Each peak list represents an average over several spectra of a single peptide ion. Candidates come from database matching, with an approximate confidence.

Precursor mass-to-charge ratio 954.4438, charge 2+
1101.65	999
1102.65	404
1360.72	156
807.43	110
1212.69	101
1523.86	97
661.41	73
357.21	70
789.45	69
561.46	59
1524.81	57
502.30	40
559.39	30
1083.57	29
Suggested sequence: TPGEYMQPASDAVSEVAR
Match confidence: probable
Runners-up: none
Matched intensity: 97%
Cleavages seen: 4 of 17
Peak assignments: 561.46 is y5; 1101.65 is y11; 1360.72 is y13; 1523.86 is y14; 807.43 is b7; 1083.57 is y11-H2O; 1212.69 is y12-NH3; 661.41 is b6-H2O; 789.45 is b7-H2O; 357.21 is a4; 1102.65 is y11 isotope; 1524.81 is y14 isotope

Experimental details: The biological material was derived from Zea mays. Fragmentation = HCD. Expect fragment mass errors of up to 0.5 m/z.